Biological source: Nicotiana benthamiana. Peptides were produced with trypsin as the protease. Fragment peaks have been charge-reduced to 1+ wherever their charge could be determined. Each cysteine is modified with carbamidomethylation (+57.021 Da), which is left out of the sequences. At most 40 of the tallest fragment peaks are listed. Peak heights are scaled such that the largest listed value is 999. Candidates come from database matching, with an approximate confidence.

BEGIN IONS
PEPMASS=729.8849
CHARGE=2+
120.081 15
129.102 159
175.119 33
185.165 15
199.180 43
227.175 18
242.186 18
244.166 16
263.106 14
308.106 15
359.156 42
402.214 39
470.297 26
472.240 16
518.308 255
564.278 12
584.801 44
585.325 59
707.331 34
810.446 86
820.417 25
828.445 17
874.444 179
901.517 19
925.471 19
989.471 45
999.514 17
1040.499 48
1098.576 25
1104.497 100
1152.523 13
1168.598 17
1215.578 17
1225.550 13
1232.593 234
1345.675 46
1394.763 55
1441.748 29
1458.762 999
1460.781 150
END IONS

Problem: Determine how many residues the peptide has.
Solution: Peptide length = 12 residues.

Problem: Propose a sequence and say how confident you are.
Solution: LLKDDPNVEM[Oxidation]IR, 99%

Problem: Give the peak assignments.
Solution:
175.119,y1
199.180,a2
227.175,b2
359.156,internal KDD
470.297,b4
472.240,internal LKDD
564.278,y4
585.325,b5
810.446,y7-CH4SO
874.444,y7
925.471,y8-CH4SO
989.471,y8
1040.499,y9-CH4SO
1104.497,y9
1168.598,y10-CH4SO
1232.593,y10
1345.675,y11
1458.762,p

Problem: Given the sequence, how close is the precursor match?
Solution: Against the calculated m/z of 729.8847, the error is +0.3 ppm.

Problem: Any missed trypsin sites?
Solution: Yes, 1: after K3.

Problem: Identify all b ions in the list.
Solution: b2, b4 and b5.